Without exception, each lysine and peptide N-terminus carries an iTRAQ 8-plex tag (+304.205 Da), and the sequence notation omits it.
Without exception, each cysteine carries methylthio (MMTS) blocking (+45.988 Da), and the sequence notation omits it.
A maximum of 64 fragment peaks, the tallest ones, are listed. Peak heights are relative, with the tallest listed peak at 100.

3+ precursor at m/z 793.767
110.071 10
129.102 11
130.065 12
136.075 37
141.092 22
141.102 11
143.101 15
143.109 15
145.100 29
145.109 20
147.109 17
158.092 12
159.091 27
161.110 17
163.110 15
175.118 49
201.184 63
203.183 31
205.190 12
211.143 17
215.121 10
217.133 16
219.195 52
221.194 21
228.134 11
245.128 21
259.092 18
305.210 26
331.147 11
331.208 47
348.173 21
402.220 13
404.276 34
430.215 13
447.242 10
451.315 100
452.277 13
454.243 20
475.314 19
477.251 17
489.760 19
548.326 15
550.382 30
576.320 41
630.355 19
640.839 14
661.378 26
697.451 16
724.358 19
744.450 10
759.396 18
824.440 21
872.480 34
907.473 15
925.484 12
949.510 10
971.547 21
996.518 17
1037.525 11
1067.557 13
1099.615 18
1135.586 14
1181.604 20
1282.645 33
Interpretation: VAGEYTAANVQVLEALDGVR
ID confidence: high
PTMs: only the fixed ones | Theoretical neutral mass: 2378.2748 Da | Bond coverage: 15 of 19 | Measured neutral mass: 2378.279 Da | Residues the ladder does not order: G3-E4, A15-D17, G18-V19
Peak annotations: 136.08 [immonium Y] | 158.09 [y_1-NH3] | 175.12 [y_1] | 305.21 [intact tag] | 331.21 [y_3] | 404.28 [b_1] | 475.31 [b_2] | 630.36 [y_6] | 661.38 [b_4] | 759.40 [y_7] | 824.44 [b_5] | 872.48 [y_8] | 907.47 [b_6-H2O] | 925.48 [b_6] | 971.55 [y_9] | 996.52 [b_7] | 1067.56 [b_8] | 1099.62 [y_10] | 1181.60 [b_9]

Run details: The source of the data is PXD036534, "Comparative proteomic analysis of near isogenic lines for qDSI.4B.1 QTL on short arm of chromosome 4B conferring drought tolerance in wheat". Sample origin: Triticum aestivum. The sample: strain: near-isogenic line pair qDSI.4B.1-8; material: flag leaf; time: 7 days after anthesis; fraction: 8. The proteins were cleaved with trypsin. The mass spectrometer used for acquisition was Q Exactive HF.